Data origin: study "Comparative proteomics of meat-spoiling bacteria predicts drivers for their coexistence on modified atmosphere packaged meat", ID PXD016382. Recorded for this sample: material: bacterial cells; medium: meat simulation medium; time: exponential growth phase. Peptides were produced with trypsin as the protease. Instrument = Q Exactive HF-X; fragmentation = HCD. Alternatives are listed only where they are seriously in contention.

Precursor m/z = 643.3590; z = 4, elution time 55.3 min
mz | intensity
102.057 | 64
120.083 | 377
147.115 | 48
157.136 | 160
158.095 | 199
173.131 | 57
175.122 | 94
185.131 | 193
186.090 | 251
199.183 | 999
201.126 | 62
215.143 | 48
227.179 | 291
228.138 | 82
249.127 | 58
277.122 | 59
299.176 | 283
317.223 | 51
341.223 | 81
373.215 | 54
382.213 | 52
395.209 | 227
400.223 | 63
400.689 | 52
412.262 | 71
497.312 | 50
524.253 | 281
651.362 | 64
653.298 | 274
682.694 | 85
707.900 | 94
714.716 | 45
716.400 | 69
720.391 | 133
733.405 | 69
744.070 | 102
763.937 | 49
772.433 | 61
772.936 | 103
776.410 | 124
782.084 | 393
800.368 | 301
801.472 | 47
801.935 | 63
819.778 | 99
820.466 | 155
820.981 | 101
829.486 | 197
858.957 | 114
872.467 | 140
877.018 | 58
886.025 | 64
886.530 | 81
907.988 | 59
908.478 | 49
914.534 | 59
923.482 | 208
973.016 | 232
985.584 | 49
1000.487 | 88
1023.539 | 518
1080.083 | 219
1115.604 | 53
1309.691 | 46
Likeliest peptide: IINALTVENHRPLVSIFEEGYR, high, 99%
Mods: none
Molecular formula: C116H184N32O34
Calculated mass: 2569.3653 Da
Precursor error: +16.2 ppm
Cleavages seen: 18 of 21
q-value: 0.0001
Protein: Bacteriocin immunity protein (CNY62_01410, A0A291BVE8)
Protein positions: 31-52
Organism: Brochothrix thermosphacta
Observed mass: 2569.407 Da
Residues whose order the peaks leave open: P12-V14, G20-Y21
Peak labels: 102.06 (E immonium); 120.08 (F immonium); 157.14 (internal-AL-CO); 158.10 (y1-NH3+); 173.13 (internal-TV-CO); 175.12 (y1+); 185.13 (internal-AL); 186.09 (internal-NA); 199.18 (a2+); 201.13 (internal-TV); 215.14 (internal-LT); 227.18 (b2+); 228.14 (internal-IN); 249.13 (internal-FE-CO); 277.12 (internal-FE); 299.18 (internal-INA); 341.22 (b3+); 395.21 (y3+); 400.22 (internal-NALT); 400.69 (y6++); 412.26 (b4+); 524.25 (y4+); 653.30 (y5+); 682.69 (y17+++); 720.39 (y18+++); 733.41 (y12++); 744.07 (y19+++); 782.08 (y20+++); 800.37 (y6+); 801.94 (y13++); 819.78 (y21+++); 829.49 (b15++); 858.96 (y14++); 877.02 (b16-H2O++); 886.03 (b16++); 886.53 (b16++ isotope); 923.48 (y15++); 973.02 (y16++); 1000.49 (y8+); 1023.54 (y17++); 1080.08 (y18++); 1115.60 (y19++); 1309.69 (y11+)